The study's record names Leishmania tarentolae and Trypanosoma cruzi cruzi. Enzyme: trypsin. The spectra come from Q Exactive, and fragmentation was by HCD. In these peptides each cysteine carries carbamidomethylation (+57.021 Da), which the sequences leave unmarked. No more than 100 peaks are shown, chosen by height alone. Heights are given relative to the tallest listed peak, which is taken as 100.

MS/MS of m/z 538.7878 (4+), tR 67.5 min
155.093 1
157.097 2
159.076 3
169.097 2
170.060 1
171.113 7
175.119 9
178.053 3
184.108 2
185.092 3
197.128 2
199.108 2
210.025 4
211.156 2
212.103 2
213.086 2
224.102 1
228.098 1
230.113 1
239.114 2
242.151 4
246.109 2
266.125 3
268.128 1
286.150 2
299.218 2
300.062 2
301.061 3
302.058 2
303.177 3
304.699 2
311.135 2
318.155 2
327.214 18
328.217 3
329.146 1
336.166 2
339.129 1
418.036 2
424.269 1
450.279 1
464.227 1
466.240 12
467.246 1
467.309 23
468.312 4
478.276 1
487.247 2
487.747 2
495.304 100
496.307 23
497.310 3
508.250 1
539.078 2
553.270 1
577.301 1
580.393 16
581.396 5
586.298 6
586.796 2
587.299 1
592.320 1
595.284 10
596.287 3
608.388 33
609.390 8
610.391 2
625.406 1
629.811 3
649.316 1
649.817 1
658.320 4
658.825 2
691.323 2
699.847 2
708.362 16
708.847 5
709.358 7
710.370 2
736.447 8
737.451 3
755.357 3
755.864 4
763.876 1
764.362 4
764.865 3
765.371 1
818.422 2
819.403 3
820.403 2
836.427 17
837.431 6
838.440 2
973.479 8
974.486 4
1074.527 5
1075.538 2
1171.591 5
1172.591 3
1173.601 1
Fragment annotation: 175.119 y1, 303.177 y2, 466.240 y3, 595.284 y4, 708.362 y5, 836.427 y6, 973.479 y7, 487.247 y7++, 1074.527 y8, 1171.591 y9, 586.298 y9++, 629.811 y10++, 658.320 y11++, 708.847 y12++, 327.214 b3, 424.269 b4, 495.304 b5, 608.388 b6, 304.699 b6++, 736.447 b7, 286.150 y2-NH3, 818.422 y6-H2O, 819.403 y6-NH3, 649.316 y11-H2O++, 649.817 y11-NH3++, 699.847 y12-H2O++, 763.876 y13-H2O++, 764.362 y13-NH3++, 478.276 b5-NH3, 299.218 a3, 467.309 a5, 580.393 a6, 157.097 int SP-CO, 159.076 int TG, 169.097 int AP, 171.113 int VA, 185.092 int SP, 199.108 int PT, 212.103 int QT-H2O, 228.098 int TGS-H2O, 230.113 int QT, 239.114 int TH, 242.151 int LQ, 246.109 int TGS, 266.125 int HQ, 318.155 int PTH-H2O, 336.166 int PTH, 464.227 int PTHQ, 508.250 int HQLE, 328.217 b3 isotope, 467.246 y3 isotope, 468.312 a5 isotope, 487.747 y7++ isotope, 496.307 b5 isotope, 497.310 b5 2nd isotope, 581.396 a6 isotope, 586.796 y9++ isotope, 587.299 y9++ 2nd isotope, 596.287 y4 isotope, 609.390 b6 isotope, 610.391 b6 2nd isotope, 658.825 y11++ isotope, 737.451 b7 isotope, 764.865 y13-NH3++ isotope, 765.371 y13-NH3++ 2nd isotope, 820.403 y6-NH3 isotope, 837.431 y6 isotope, 838.440 y6 2nd isotope, 974.486 y7 isotope, 1075.538 y8 isotope, 1172.591 y9 isotope, 1173.601 y9 2nd isotope
Possible identities:
1) RVAPALQTGSPTHQLEYQR	almost certain
Formula: C93H150N30O29
Share of listed intensity explained: 89%
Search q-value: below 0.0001
From protein: LIM zinc-binding domain-containing protein (LtaPh_1911800, A0A640KE94)
Protein's organism: Leishmania tarentolae
Order not shown by the fragments: R1-A3